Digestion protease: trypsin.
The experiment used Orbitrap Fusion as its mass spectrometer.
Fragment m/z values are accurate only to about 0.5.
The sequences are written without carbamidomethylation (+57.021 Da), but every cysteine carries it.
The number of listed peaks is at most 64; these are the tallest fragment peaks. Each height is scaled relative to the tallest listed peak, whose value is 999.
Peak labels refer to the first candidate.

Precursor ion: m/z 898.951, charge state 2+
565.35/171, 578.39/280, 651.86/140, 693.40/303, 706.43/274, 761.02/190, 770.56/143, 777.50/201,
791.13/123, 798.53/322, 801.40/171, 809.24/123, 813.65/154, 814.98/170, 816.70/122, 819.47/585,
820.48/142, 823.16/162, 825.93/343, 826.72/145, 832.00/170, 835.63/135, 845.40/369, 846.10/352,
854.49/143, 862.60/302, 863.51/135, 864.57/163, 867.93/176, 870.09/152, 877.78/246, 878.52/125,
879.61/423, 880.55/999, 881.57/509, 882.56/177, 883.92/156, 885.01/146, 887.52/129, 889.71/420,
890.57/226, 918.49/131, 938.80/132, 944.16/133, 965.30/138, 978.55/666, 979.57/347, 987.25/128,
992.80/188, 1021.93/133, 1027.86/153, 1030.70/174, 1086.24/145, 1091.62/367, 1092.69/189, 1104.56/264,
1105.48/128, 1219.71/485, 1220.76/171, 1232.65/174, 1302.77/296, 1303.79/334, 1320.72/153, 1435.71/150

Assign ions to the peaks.
565.35 is b5 | 578.39 is y5 | 693.40 is b6 | 706.43 is y6 | 801.40 is y7-H2O | 819.47 is y7 | 820.48 is y7 isotope | 825.93 is b14^2 | 879.61 is b7 | 889.71 is prec-H2O^2 | 918.49 is y8 | 978.55 is b8 | 979.57 is b8 isotope | 1091.62 is b9 | 1092.69 is b9 isotope | 1104.56 is y9 | 1105.48 is y9 isotope | 1219.71 is b10 | 1220.76 is b10 isotope | 1232.65 is y10 | 1302.77 is b11-H2O | 1320.72 is b11 | 1435.71 is b12

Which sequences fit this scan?
SHNILQWVLQTDSQQ
Confidence: 99%

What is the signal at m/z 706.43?
The ion y6 accounts for m/z 706.43: the last 6 residues (QTDSQQ), charge 1+.